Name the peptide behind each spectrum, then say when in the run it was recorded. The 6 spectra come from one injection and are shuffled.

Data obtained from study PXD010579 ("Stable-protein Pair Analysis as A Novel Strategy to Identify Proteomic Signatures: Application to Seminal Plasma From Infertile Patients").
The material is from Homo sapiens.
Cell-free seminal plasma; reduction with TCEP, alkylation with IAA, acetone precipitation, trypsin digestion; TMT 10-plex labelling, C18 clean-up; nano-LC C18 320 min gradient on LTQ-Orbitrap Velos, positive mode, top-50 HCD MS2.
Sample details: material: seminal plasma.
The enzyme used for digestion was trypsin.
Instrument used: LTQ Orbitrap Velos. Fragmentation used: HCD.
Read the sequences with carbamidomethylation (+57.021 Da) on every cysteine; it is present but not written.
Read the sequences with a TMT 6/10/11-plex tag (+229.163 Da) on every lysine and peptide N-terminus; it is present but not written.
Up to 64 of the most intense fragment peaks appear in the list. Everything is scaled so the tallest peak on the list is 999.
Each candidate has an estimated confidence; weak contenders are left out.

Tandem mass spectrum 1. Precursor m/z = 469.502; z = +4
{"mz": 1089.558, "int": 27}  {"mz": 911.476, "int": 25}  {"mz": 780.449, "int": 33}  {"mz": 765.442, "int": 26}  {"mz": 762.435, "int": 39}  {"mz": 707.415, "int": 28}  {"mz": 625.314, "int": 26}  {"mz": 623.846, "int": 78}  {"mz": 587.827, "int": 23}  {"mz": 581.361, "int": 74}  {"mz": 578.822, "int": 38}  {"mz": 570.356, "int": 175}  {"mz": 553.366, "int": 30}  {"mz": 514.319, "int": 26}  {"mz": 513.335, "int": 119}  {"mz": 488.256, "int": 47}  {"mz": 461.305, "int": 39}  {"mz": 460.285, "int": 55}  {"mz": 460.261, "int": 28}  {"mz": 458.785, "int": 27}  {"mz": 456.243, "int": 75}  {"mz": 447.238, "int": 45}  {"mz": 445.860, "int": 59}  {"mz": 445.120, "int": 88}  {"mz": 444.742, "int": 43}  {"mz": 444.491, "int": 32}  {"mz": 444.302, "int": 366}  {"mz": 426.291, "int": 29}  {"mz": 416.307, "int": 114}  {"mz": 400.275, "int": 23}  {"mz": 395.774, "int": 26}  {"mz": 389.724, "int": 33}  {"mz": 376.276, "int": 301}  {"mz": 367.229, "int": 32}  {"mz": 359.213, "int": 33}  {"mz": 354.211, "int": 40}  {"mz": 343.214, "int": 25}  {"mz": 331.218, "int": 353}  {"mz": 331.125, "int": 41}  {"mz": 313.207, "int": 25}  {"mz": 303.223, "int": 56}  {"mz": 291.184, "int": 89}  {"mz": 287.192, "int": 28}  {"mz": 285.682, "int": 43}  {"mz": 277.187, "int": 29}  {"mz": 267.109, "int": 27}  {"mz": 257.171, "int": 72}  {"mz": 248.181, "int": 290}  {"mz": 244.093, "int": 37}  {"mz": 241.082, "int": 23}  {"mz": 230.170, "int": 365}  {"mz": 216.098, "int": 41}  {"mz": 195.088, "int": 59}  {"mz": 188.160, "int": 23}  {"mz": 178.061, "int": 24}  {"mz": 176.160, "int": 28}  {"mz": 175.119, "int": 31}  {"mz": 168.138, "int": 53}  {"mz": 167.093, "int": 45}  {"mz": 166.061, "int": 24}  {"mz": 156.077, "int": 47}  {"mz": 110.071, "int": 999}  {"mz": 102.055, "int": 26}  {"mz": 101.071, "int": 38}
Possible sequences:
1) TIHSQDQEHGHK	confident, 99%
Fragment ions: 376.276 (y1) | 513.335 (y2) | 257.171 (y2(2+)) | 570.356 (y3) | 285.682 (y3(2+)) | 707.415 (y4) | 354.211 (y4(2+)) | 331.218 (b1) | 444.302 (b2) | 581.361 (b3) | 291.184 (b3(2+)) | 911.476 (b6) | 456.243 (b6(2+)) | 426.291 (b2-H2O) | 389.724 (b5-H2O(2+)) | 447.238 (b6-H2O(2+)) | 303.223 (a1) | 416.307 (a2) | 553.366 (a3) | 167.093 (internal-HG-CO) | 195.088 (internal-HG) | 216.098 (internal-SQ) | 244.093 (internal-QD) | 267.109 (internal-EH) | 331.125 (internal-SQD) | 101.071 (imm Q) | 102.055 (imm E) | 110.071 (imm H) | 230.170 (whole tag)
RT (min): 15.1

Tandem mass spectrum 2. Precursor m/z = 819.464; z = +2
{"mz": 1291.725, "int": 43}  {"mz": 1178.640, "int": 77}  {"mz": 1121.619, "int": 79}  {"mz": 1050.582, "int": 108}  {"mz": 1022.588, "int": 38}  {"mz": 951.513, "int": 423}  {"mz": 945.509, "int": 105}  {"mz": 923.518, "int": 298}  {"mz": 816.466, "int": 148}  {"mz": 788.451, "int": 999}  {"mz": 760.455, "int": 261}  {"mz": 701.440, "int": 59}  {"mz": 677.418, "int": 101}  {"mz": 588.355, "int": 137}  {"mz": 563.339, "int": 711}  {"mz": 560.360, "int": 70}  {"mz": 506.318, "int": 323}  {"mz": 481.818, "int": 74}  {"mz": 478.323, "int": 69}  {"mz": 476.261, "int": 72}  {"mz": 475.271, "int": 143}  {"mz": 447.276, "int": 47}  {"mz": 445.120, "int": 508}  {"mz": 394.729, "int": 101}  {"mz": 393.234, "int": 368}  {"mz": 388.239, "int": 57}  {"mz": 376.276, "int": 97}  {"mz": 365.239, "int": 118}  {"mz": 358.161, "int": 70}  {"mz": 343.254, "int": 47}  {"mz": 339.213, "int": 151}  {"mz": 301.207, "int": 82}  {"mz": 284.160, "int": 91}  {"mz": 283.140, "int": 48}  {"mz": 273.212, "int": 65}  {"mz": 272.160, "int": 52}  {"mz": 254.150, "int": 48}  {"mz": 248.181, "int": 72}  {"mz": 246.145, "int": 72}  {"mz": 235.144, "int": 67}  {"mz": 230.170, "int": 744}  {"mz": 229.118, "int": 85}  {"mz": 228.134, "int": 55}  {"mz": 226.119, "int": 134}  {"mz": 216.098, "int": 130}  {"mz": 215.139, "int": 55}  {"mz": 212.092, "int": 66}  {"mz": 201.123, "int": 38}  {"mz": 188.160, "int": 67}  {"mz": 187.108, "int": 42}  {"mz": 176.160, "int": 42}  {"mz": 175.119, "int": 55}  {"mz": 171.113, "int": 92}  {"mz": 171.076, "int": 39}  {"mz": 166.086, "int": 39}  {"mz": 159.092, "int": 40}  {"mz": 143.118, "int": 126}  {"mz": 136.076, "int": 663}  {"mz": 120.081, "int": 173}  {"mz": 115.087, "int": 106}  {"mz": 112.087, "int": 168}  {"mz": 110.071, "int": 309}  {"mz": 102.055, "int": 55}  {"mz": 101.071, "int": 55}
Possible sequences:
1) YLGPQYVAGITNL	fairly confident, 90%
Fragment ions: 246.145 (y2) | 393.234 (b1) | 506.318 (b2) | 563.339 (b3) | 788.451 (b5) | 951.513 (b6) | 1050.582 (b7) | 1121.619 (b8) | 1178.640 (b9) | 1291.725 (b10) | 228.134 (y2-H2O) | 229.118 (y2-NH3) | 365.239 (a1) | 478.323 (a2) | 760.455 (a5) | 923.518 (a6) | 1022.588 (a7) | 143.118 (internal-LG-CO) | 171.113 (internal-LG) | 215.139 (internal-IT) | 216.098 (internal-TN) | 226.119 (internal-PQ) | 254.150 (internal-GIT-H2O) | 272.160 (internal-GIT) | 283.140 (internal-GPQ) | 101.071 (imm Q) | 136.076 (imm Y) | 230.170 (whole tag)
RT (min): 210.9

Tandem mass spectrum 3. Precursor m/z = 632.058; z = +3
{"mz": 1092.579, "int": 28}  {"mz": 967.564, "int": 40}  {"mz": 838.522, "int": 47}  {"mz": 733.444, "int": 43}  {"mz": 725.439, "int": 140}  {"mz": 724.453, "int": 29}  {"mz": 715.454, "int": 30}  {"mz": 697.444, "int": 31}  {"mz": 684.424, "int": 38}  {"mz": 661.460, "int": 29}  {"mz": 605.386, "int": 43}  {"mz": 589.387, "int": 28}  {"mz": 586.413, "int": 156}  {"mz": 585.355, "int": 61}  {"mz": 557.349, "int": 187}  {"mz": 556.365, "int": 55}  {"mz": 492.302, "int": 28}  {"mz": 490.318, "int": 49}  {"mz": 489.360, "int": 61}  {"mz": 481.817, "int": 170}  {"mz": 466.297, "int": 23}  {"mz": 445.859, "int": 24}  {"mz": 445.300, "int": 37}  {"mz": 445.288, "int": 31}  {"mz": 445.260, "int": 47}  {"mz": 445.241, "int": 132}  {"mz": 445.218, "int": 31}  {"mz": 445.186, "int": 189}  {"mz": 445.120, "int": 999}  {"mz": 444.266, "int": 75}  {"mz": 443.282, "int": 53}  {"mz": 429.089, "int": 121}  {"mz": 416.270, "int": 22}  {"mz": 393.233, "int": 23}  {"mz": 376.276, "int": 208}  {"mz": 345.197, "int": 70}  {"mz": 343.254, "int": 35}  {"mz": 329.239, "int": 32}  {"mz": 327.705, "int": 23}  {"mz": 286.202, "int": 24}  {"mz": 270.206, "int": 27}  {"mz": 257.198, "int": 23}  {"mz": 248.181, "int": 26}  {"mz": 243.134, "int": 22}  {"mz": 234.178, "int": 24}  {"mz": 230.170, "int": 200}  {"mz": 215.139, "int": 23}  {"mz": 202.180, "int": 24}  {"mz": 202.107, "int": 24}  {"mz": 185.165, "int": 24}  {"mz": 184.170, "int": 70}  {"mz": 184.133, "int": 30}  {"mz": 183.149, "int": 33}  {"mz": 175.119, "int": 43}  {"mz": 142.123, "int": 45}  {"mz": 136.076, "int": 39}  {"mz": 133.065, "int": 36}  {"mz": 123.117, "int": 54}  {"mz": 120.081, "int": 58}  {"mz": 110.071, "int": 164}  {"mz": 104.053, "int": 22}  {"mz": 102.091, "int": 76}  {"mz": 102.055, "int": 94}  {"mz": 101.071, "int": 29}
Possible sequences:
1) N(deam)VIPALELVEPIK	confident, 99%
Fragment ions: 376.276 (y1) | 489.360 (y2) | 586.413 (y3) | 715.454 (y4) | 345.197 (b1) | 444.266 (b2) | 557.349 (b3) | 725.439 (b5) | 838.522 (b6) | 967.564 (b7) | 697.444 (y4-H2O) | 416.270 (a2) | 102.055 (imm E) | 230.170 (whole tag)
RT (min): 219.5

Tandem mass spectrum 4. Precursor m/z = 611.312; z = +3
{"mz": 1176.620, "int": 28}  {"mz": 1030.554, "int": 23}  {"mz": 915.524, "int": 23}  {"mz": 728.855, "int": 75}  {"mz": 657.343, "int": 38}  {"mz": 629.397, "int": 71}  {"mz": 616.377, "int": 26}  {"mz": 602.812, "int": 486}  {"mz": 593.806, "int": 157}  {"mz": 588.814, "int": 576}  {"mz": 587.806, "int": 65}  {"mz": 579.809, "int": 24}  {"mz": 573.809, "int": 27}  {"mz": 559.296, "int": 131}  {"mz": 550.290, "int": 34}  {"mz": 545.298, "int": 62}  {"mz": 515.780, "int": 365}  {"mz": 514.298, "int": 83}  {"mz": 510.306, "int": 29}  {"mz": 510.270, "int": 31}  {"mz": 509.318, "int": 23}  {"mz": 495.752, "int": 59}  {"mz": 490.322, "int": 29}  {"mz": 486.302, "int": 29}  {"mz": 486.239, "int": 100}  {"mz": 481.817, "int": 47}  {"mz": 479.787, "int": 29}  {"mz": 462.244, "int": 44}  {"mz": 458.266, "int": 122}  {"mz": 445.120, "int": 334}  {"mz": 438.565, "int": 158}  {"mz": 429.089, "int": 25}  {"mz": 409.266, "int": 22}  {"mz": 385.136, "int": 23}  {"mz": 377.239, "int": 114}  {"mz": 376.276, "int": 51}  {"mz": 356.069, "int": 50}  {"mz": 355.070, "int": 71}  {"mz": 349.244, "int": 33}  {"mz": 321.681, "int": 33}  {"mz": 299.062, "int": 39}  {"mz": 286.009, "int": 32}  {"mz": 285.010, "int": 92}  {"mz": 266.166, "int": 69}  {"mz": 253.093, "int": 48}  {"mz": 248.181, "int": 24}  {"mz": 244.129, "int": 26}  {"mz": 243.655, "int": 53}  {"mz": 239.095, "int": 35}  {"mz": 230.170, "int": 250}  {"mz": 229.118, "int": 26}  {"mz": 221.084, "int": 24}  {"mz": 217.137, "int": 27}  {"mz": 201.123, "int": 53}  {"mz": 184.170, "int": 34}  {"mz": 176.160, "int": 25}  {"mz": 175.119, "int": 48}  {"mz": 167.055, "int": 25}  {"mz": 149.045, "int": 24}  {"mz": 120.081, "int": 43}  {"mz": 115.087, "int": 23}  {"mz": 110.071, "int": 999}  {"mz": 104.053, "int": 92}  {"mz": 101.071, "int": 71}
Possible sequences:
1) FLRPGDDSSHDLML	confident, 98%
Fragment ions: 377.239 (b1) | 490.322 (b2) | 915.524 (b6) | 458.266 (b6(2+)) | 1030.554 (b7) | 515.780 (b7(2+)) | 559.296 (b8(2+)) | 602.812 (b9(2+)) | 728.855 (b11(2+)) | 629.397 (b3-NH3) | 550.290 (b8-H2O(2+)) | 593.806 (b9-H2O(2+)) | 349.244 (a1) | 201.123 (internal-DL-CO) | 229.118 (internal-DL) | 253.093 (internal-HD) | 385.136 (internal-PGDD) | 104.053 (imm M) | 110.071 (imm H) | 120.081 (imm F) | 230.170 (whole tag)
RT (min): 163.6

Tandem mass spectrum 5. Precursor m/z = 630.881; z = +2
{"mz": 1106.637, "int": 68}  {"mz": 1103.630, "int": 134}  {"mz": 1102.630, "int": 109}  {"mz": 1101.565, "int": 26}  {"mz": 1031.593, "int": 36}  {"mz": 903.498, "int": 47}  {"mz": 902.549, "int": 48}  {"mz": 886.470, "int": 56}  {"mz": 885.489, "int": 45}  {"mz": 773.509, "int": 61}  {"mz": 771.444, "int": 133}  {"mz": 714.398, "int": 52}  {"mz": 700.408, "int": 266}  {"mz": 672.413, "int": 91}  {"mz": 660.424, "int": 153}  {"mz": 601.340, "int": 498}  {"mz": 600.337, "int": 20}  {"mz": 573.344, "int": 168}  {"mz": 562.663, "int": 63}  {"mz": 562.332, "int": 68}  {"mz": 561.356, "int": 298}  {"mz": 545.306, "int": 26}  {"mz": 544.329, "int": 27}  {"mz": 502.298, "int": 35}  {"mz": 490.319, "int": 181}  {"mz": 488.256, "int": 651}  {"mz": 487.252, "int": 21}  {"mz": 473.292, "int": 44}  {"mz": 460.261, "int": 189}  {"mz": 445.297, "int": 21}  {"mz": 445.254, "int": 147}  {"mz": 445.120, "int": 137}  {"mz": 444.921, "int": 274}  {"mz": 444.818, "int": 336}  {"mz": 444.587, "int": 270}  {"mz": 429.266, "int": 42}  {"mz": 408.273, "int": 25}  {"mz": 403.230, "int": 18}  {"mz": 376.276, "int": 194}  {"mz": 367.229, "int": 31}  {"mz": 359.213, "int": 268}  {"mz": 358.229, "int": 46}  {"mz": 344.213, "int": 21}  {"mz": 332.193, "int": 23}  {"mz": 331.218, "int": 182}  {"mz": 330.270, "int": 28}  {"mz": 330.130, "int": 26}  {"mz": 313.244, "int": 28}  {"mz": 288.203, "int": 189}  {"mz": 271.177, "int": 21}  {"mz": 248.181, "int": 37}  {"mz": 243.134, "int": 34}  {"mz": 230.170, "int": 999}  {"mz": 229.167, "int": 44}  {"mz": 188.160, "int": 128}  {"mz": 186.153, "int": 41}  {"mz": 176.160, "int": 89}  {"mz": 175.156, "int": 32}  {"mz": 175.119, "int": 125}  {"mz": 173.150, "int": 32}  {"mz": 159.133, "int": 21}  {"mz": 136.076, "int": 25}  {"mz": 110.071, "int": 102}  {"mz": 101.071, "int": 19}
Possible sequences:
1) EELVANK	confident, 99%
Fragment ions: 376.276 (y1) | 490.319 (y2) | 561.356 (y3) | 660.424 (y4) | 773.509 (y5) | 902.549 (y6) | 359.213 (b1) | 488.256 (b2) | 601.340 (b3) | 700.408 (b4) | 771.444 (b5) | 885.489 (b6) | 473.292 (y2-NH3) | 544.329 (y3-NH3) | 331.218 (a1) | 460.261 (a2) | 573.344 (a3) | 672.413 (a4) | 243.134 (internal-EL) | 230.170 (whole tag)
RT (min): 83.9

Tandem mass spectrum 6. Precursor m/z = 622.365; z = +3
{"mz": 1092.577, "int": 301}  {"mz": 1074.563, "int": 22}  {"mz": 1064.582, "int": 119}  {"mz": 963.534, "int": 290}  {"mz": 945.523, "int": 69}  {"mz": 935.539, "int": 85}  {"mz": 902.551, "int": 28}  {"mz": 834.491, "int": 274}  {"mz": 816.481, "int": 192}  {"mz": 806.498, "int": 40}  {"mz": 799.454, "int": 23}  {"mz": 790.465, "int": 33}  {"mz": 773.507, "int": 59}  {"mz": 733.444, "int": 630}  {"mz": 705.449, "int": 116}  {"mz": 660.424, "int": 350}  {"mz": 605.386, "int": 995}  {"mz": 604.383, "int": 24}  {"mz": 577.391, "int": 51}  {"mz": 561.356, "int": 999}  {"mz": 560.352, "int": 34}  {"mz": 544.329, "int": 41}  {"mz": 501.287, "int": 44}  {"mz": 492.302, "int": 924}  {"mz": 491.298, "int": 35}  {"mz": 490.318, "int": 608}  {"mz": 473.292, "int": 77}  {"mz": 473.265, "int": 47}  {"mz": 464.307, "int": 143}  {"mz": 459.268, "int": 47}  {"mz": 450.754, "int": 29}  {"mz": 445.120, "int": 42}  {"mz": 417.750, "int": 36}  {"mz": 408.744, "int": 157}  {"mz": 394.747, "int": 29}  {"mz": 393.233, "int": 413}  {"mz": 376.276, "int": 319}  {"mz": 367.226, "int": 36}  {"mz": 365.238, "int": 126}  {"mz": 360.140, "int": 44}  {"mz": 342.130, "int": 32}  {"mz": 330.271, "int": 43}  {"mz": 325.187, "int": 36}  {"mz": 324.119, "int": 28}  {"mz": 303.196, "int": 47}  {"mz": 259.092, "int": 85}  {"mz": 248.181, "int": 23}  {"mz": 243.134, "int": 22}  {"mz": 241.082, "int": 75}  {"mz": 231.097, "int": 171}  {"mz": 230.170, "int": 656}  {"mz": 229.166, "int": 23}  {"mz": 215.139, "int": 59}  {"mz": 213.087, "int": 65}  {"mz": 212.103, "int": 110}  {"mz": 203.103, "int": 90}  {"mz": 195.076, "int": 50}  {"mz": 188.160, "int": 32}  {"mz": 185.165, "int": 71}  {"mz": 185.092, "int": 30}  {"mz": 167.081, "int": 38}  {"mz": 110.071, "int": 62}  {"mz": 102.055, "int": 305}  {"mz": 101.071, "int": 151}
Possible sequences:
1) YVLQTEELVANK	confident, 99%
Fragment ions: 376.276 (y1) | 490.318 (y2) | 561.356 (y3) | 660.424 (y4) | 773.507 (y5) | 902.551 (y6) | 393.233 (b1) | 492.302 (b2) | 605.386 (b3) | 733.444 (b4) | 834.491 (b5) | 963.534 (b6) | 1092.577 (b7) | 473.292 (y2-NH3) | 544.329 (y3-NH3) | 816.481 (b5-H2O) | 945.523 (b6-H2O) | 1074.563 (b7-H2O) | 365.238 (a1) | 464.307 (a2) | 577.391 (a3) | 705.449 (a4) | 806.498 (a5) | 935.539 (a6) | 1064.582 (a7) | 203.103 (internal-TE-CO) | 213.087 (internal-TE-H2O) | 215.139 (internal-EL-CO) | 231.097 (internal-TE) | 241.082 (internal-EE-H2O) | 243.134 (internal-EL) | 259.092 (internal-EE) | 342.130 (internal-TEE-H2O) | 360.140 (internal-TEE) | 101.071 (imm Q) | 102.055 (imm E) | 230.170 (whole tag)
RT (min): 171.6